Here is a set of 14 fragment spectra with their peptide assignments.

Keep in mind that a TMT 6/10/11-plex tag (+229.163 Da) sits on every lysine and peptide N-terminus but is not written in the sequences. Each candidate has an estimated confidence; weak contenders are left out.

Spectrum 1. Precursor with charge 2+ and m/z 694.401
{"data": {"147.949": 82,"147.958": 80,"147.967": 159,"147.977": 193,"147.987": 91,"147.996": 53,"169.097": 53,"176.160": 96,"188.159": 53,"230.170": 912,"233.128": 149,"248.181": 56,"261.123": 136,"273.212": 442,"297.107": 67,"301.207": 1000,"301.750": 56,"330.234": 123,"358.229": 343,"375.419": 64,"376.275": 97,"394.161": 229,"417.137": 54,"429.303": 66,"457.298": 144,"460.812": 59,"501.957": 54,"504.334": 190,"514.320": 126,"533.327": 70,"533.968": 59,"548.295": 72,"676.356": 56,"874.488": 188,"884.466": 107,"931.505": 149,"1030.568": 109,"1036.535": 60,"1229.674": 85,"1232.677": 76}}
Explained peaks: 376.28 (y1 +K), 504.33 (y2 +Q), 874.49 (y6), 931.51 (y7 +G), 1030.57 (y8 +V), 358.23 (b1 +Q), 457.30 (b2 +V), 514.32 (b3 +G), 884.47 (b7), 330.23 (a1), 429.30 (a2), 230.17 (cleaved tag)
Interpretation: QVGPSADQK (almost certain)
Calculated mass: 1386.7873 Da
Matched intensity: 41%

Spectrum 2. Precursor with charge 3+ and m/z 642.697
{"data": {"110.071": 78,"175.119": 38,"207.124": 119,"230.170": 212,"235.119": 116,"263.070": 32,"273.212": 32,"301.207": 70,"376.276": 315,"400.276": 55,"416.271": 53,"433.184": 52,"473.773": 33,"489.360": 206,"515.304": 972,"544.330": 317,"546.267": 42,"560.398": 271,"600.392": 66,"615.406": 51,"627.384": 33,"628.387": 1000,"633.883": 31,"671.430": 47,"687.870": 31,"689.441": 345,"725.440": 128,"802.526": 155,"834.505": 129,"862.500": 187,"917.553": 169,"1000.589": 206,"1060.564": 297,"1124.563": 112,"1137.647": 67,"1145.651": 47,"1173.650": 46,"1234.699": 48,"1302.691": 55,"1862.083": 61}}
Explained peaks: 376.28 (y1 +K), 489.36 (y2 +L), 560.40 (y3 +A), 689.44 (y4 +E), 802.53 (y5 +I), 917.55 (y6 +D), 301.21 (b1 +A), 400.28 (b2 +V), 515.30 (b3 +D), 628.39 (b4 +I), 725.44 (b5 +P), 862.50 (b6 +H), 1124.56 (b8 +M(ox)D), 671.43 (y4-H2O), 1000.59 (y7-CH4SO), 1137.65 (y8-CH4SO), 1234.70 (y9-CH4SO), 1060.56 (b8-CH4SO), 1173.65 (b9-CH4SO), 1302.69 (b10-CH4SO), 273.21 (a1), 600.39 (a4), 834.51 (a6), 207.12 (PH-CO internal), 235.12 (PH internal), 263.07 (M(ox)D internal), 110.07 (H immonium), 230.17 (cleaved tag)
Interpretation: AVDIPHM(ox)DIEALK (almost certain)
Calculated mass: 1925.0698 Da
Matched intensity: 88%

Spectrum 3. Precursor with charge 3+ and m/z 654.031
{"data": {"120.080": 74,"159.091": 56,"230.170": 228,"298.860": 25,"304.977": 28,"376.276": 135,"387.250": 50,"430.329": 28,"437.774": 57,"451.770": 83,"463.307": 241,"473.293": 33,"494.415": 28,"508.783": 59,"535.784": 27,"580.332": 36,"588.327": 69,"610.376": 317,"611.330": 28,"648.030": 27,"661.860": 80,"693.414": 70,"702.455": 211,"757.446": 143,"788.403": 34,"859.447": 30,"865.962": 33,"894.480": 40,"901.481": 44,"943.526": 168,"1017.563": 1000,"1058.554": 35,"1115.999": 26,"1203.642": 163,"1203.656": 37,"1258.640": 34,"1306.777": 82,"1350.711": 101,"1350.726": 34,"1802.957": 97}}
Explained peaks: 376.28 (y1 +K), 463.31 (y2 +S), 610.38 (y3 +F), 757.45 (y4 +F), 943.53 (y5 +W), 1058.55 (y6 +D), 1258.64 (y8 +AE), 702.46 (b2 +KD), 387.25 (b3++ +A), 451.77 (b4++ +E), 1017.56 (b5 +D), 1203.64 (b6 +W), 1350.71 (b7 +F), 648.03 (precursor-H2O+++), 120.08 (F immonium), 159.09 (W immonium), 230.17 (cleaved tag)
Interpretation: KDAEDWFFSK (almost certain)
Calculated mass: 1959.0710 Da
Matched intensity: 75%

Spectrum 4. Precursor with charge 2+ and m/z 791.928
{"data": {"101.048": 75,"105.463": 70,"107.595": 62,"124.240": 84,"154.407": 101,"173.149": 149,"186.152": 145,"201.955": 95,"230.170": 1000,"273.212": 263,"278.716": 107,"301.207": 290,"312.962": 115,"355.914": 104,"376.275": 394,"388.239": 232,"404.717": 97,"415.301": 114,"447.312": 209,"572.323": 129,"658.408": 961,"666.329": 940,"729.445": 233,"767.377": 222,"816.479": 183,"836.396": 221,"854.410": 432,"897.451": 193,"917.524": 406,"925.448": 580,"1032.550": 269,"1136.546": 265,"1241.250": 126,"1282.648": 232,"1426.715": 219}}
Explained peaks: 376.28 (y1 +K), 447.31 (y2 +A), 658.41 (y4 +PN), 729.45 (y5 +A), 816.48 (y6 +S), 917.52 (y7 +T), 1032.55 (y8 +D), 1282.65 (y10 +SY), 301.21 (b1 +A), 388.24 (b2 +S), 666.33 (b4 +YD), 767.38 (b5 +T), 854.41 (b6 +S), 925.45 (b7 +A), 1136.55 (b9 +PN), 836.40 (b6-H2O), 273.21 (a1), 897.45 (a7), 230.17 (cleaved tag)
Interpretation: ASYDTSAPNAK (almost certain)
Calculated mass: 1581.8404 Da
Matched intensity: 81%

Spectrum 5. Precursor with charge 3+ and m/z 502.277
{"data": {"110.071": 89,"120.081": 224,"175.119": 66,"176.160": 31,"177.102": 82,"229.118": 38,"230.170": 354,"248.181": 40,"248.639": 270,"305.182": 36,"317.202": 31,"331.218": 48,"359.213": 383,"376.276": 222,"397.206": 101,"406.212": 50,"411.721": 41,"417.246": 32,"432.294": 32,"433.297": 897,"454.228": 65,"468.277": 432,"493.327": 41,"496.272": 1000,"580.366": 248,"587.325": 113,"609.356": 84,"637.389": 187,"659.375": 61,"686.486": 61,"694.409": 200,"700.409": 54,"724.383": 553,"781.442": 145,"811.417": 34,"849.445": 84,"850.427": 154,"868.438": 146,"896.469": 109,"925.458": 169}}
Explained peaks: 376.28 (y1 +K), 433.30 (y2 +G), 580.37 (y3 +F), 637.39 (y4 +G), 694.41 (y5 +G), 781.44 (y6 +S), 896.47 (y7 +D), 359.21 (b1 +E), 496.27 (b2 +H), 248.64 (b2++), 609.36 (b3 +L), 305.18 (b3++), 724.38 (b4 +D), 811.42 (b5 +S), 406.21 (b5++), 868.44 (b6 +G), 925.46 (b7 +G), 397.21 (b5-H2O++), 850.43 (b6-H2O), 454.23 (b7-H2O++), 331.22 (a1), 468.28 (a2), 229.12 (LD internal), 110.07 (H immonium), 120.08 (F immonium), 230.17 (cleaved tag)
Interpretation: EHLDSGGFGK (almost certain)
Calculated mass: 1503.8087 Da
Matched intensity: 89%

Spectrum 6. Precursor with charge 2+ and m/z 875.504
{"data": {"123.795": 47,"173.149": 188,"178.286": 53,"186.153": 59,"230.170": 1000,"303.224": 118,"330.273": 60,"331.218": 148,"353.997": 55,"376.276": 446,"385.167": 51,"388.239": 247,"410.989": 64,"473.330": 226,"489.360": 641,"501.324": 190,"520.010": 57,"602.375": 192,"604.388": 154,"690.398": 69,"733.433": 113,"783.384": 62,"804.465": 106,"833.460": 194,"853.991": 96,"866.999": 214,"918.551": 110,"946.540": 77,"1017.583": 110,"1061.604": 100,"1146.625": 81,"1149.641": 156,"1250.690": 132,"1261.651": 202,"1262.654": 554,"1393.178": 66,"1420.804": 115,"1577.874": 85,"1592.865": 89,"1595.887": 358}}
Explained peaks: 376.28 (y1 +K), 489.36 (y2 +L), 604.39 (y3 +D), 733.43 (y4 +E), 804.47 (y5 +A), 1061.60 (y8 +GSL), 331.22 (b1 +T), 388.24 (b2 +G), 501.32 (b3 +L), 602.38 (b4 +T), 833.46 (b7 +SGS), 946.54 (b8 +L), 1017.58 (b9 +A), 1146.63 (b10 +E), 1261.65 (b11 +D), 303.22 (a1), 473.33 (a3), 918.55 (a8), 867.00 (precursor-NH3++), 230.17 (cleaved tag)
Interpretation: TGLTSGSLAEDLK (almost certain)
Calculated mass: 1748.9926 Da
Matched intensity: 66%

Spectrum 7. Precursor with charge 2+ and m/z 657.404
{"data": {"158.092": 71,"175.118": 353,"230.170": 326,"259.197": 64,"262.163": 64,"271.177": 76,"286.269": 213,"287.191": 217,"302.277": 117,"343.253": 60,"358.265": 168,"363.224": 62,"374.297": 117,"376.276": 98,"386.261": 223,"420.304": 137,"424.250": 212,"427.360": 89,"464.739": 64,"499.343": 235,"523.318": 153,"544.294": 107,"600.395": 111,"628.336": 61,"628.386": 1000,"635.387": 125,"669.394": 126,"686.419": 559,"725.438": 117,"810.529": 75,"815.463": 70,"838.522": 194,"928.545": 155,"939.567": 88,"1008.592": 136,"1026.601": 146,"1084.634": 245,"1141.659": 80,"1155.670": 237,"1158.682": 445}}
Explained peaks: 175.12 (y1 +R), 686.42 (y6), 815.46 (y7 +E), 928.55 (y8 +L), 287.19 (b1 +G), 386.26 (b2 +V), 499.34 (b3 +L), 628.39 (b4 +E), 725.44 (b5 +P), 838.52 (b6 +L), 939.57 (b7 +T), 1026.60 (b8 +S), 158.09 (y1-NH3), 271.18 (y2-NH3), 669.39 (y6-NH3), 1008.59 (b8-H2O), 259.20 (a1), 358.27 (a2), 600.40 (a4), 810.53 (a6), 230.17 (cleaved tag)
Interpretation: GVLEPLTSLR (almost certain)
Calculated mass: 1312.7917 Da
Matched intensity: 63%

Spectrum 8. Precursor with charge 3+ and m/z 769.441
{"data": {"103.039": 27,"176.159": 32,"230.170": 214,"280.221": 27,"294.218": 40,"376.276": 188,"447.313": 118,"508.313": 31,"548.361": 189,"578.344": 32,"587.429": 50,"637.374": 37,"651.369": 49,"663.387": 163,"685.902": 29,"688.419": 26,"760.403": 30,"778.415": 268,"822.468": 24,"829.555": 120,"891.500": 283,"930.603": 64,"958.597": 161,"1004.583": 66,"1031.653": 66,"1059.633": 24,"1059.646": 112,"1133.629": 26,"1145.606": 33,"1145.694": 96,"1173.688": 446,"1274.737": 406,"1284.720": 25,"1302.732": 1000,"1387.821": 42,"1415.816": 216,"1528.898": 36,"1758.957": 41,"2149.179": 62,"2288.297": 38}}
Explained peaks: 376.28 (y1 +K), 447.31 (y2 +A), 548.36 (y3 +T), 663.39 (y4 +D), 778.42 (y5 +D), 891.50 (y6 +L), 1004.58 (y7 +I), 1133.63 (y8 +E), 587.43 (b1 +K), 294.22 (b1++), 829.56 (b3 +LE), 958.60 (b4 +E), 1059.65 (b5 +T), 1173.69 (b6 +N), 1302.73 (b7 +E), 1415.82 (b8 +I), 1528.90 (b9 +L), 822.47 (b10++ +D), 1758.96 (b11 +D), 760.40 (y5-H2O), 578.34 (b6-H2O++), 1284.72 (b7-H2O), 930.60 (a4), 1031.65 (a5), 1145.69 (a6), 1274.74 (a7), 1387.82 (a8), 230.17 (cleaved tag)
Interpretation: KLEETNEILDDTAK (almost certain)
Calculated mass: 2305.2985 Da
Matched intensity: 92%

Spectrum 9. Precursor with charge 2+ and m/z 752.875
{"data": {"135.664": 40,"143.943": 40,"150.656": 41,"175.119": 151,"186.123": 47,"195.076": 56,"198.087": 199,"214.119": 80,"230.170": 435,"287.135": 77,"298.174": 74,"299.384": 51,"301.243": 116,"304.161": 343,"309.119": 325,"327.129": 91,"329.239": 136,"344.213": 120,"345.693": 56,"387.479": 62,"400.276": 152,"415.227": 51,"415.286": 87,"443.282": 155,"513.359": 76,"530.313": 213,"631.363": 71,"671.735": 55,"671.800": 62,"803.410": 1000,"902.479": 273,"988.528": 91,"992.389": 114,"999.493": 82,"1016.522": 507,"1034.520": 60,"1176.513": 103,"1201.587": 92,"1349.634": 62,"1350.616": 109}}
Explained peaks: 175.12 (y1 +R), 304.16 (y2 +E), 992.39 (y9), 1176.51 (y11 +AI), 329.24 (b1 +V), 400.28 (b2 +A), 513.36 (b3 +I), 1201.59 (b10), 287.14 (y2-NH3), 301.24 (a1), 230.17 (cleaved tag)
Interpretation: VAIGGQSDEDER (highly likely)
Calculated mass: 1503.7368 Da
Matched intensity: 30%

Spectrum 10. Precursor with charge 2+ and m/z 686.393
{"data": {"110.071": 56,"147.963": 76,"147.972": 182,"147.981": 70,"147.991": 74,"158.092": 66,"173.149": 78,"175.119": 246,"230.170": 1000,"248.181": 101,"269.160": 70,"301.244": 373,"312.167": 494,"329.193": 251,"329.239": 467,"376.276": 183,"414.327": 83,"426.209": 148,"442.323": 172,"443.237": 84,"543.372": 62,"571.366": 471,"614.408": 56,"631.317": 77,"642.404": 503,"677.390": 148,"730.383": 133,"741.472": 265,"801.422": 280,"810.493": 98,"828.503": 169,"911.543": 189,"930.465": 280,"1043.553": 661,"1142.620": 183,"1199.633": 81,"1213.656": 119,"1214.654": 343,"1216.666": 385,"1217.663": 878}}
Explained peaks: 175.12 (y1 +R), 329.19 (y3 +PG), 443.24 (y4 +N), 631.32 (y6 +ST), 730.38 (y7 +V), 801.42 (y8 +A), 930.47 (y9 +E), 1043.55 (y10 +L), 329.24 (b1 +V), 442.32 (b2 +L), 571.37 (b3 +E), 642.40 (b4 +A), 741.47 (b5 +V), 828.50 (b6 +S), 158.09 (y1-NH3), 312.17 (y3-NH3), 426.21 (y4-NH3), 810.49 (b6-H2O), 911.54 (b7-H2O), 301.24 (a1), 414.33 (a2), 543.37 (a3), 614.41 (a4), 677.39 (precursor-H2O++), 230.17 (cleaved tag)
Interpretation: VLEAVSTNPGR (almost certain)
Calculated mass: 1370.7721 Da
Matched intensity: 70%

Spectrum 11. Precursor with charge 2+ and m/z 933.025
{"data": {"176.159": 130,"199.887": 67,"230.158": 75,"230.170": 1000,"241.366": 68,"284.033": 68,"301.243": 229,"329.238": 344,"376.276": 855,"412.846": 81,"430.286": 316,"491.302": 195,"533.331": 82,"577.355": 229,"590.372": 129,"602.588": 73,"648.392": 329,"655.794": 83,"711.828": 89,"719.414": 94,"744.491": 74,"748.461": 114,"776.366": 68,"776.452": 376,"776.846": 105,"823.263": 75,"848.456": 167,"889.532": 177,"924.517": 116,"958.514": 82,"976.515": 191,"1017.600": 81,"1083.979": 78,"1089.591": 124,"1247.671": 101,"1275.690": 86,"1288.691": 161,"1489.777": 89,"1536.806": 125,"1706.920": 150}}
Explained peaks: 376.28 (y1 +K), 491.30 (y2 +D), 590.37 (y3 +V), 719.41 (y4 +E), 848.46 (y5 +E), 976.52 (y6 +Q), 1089.59 (y7 +L), 1288.69 (y9 +AQ), 1536.81 (y11 +TF), 329.24 (b1 +V), 430.29 (b2 +T), 577.36 (b3 +F), 648.39 (b4 +A), 776.45 (b5 +Q), 889.53 (b6 +L), 1017.60 (b7 +Q), 1489.78 (b11), 301.24 (a1), 924.52 (precursor-NH3++), 230.17 (cleaved tag)
Interpretation: VTFAQLQEEVDK (almost certain)
Calculated mass: 1864.0348 Da
Matched intensity: 75%

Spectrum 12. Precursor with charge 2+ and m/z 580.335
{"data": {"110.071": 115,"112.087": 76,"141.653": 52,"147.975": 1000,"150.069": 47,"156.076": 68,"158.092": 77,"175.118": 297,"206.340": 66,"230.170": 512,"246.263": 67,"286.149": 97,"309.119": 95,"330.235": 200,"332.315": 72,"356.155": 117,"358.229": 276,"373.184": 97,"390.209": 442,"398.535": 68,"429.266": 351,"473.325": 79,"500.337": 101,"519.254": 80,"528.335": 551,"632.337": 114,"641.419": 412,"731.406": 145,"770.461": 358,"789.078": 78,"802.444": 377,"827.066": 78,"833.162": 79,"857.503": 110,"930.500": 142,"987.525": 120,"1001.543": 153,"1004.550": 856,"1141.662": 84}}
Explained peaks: 175.12 (y1 +R), 390.21 (y3 +SQ), 519.25 (y4 +E), 632.34 (y5 +L), 731.41 (y6 +V), 802.44 (y7 +A), 358.23 (b1 +Q), 429.27 (b2 +A), 528.34 (b3 +V), 641.42 (b4 +L), 770.46 (b5 +E), 158.09 (y1-NH3), 286.15 (y2-NH3), 373.18 (y3-NH3), 330.24 (a1), 500.34 (a3), 112.09 (R-NH3 immonium), 230.17 (cleaved tag)
Interpretation: QAVLESQR (almost certain)
Calculated mass: 1158.6560 Da
Matched intensity: 56%

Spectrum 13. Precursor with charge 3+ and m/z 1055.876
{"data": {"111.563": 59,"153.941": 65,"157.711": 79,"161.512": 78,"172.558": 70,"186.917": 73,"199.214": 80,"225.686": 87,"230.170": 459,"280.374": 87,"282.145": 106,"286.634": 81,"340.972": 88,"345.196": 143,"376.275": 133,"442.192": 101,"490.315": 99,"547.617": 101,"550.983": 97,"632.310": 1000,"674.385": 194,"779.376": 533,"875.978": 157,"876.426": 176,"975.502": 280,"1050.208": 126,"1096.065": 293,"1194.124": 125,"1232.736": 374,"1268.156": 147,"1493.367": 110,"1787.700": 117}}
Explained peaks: 376.28 (y1 +K), 490.32 (y2 +N), 1232.74 (y6), 674.39 (y7++ +D), 1096.07 (y15++), 1194.12 (y17++ +PV), 345.20 (b1 +D), 632.31 (b4 +TAD), 779.38 (b5 +F), 876.43 (b6 +P), 975.50 (b7 +V), 1050.21 (precursor-NH3+++), 442.19 (PTQD internal), 230.17 (cleaved tag)
Interpretation: DTADFPVPTQDVTSDDKQEQNK (highly likely)
Calculated mass: 3164.6082 Da
Matched intensity: 71%

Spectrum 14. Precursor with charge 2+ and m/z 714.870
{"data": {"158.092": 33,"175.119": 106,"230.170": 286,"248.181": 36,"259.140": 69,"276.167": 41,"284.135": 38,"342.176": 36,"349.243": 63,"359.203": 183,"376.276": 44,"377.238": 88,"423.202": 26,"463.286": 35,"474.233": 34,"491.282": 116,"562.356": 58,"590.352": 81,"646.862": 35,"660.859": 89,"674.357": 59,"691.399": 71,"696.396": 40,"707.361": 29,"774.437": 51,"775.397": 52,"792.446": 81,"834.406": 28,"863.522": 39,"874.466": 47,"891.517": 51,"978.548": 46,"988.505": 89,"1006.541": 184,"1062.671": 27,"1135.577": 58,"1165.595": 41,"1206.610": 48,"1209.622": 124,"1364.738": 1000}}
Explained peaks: 175.12 (y1 +R), 276.17 (y2 +T), 423.20 (y3 +M(ox)), 377.24 (b1 +F), 491.28 (b2 +N), 590.35 (b3 +V), 691.40 (b4 +T), 792.45 (b5 +T), 891.52 (b6 +V), 1006.54 (b7 +D), 158.09 (y1-NH3), 259.14 (y2-NH3), 359.20 (y3-CH4SO), 474.23 (y4-CH4SO), 775.40 (y7-CH4SO), 874.47 (y8-CH4SO), 988.51 (y9-CH4SO), 774.44 (b5-H2O), 349.24 (a1), 463.29 (a2), 562.36 (a3), 863.52 (a6), 978.55 (a7), 230.17 (cleaved tag)
Interpretation: FNVTTVDM(ox)TR (almost certain)
Calculated mass: 1427.7282 Da
Matched intensity: 53%

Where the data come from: Sample from Canis lupus familiaris. Time-resolved APEX2 proximity proteomics of ZO-1 in MDCK-II cells after a calcium switch, to follow how tight junction composition changes during belt assembly. Samples are compared with the calcium-depleted state (time zero) using TMT10plex labelling. The digesting enzyme was trypsin. Source instrument: Orbitrap Fusion Lumos.